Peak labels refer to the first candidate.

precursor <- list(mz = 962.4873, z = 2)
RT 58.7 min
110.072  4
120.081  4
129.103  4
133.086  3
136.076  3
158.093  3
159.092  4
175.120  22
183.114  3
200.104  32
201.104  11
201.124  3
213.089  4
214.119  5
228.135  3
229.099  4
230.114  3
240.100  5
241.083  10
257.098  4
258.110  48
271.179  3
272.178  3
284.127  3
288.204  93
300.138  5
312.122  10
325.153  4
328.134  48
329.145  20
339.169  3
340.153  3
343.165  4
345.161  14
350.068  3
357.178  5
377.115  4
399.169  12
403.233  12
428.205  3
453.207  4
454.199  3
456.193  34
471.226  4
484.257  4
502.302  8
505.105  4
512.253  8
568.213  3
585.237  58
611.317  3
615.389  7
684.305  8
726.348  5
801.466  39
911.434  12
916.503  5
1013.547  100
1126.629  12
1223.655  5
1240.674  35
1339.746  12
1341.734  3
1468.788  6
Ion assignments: y1 +R (175.12) | y2 +L (288.20) | y3 +D (403.23) | y4 +V (502.30) | y5 +I (615.39) | y6 +W (801.47) | y8 +PD (1013.55) | y9 +I (1126.63) | y10 +N (1240.67) | y11 +V (1339.75) | y12 +E (1468.79) | b2 +C[+39.9949]L (257.10) | b3 +A (328.13) | b4 +Q (456.19) | b5 +E (585.24) | b6 +V (684.31) | b8 +NI (911.43) | y1-NH3 (158.09) | y2-NH3 (271.18) | y10-NH3 (1223.66) | b5-NH3 (568.21) | a2 (229.10) | a3 (300.14) | internal AQ (200.10) | internal PD (213.09) | internal VN (214.12) | internal NI (228.14) | internal QE-CO (230.11) | internal QE-H2O (240.10) | internal QE (258.11) | internal EVN-H2O (325.15) | internal AQE (329.15) | internal QEV-H2O (339.17) | internal EVN (343.17) | internal QEV (357.18) | internal PDW (399.17) | internal QEVN (471.23) | internal IPDW (512.25) | internal PDWIVD (726.35) | imm. W (159.09)
Sequence: C[+39.9949]LAQEVNIPDWIVDLR
Reliability: 75%
Competing matches: none
Neutral mass: 1922.960 Da

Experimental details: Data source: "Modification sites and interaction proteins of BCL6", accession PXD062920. Sample origin: Homo sapiens. Experimental condition: material: BCL6 immunocomplex gel band; extract: BCL6 immunoprecipitation, in-gel trypsin digest; treatment: bait: BCL6. Protease for the digest: trypsin. These are HCD spectra acquired on Orbitrap Fusion Lumos.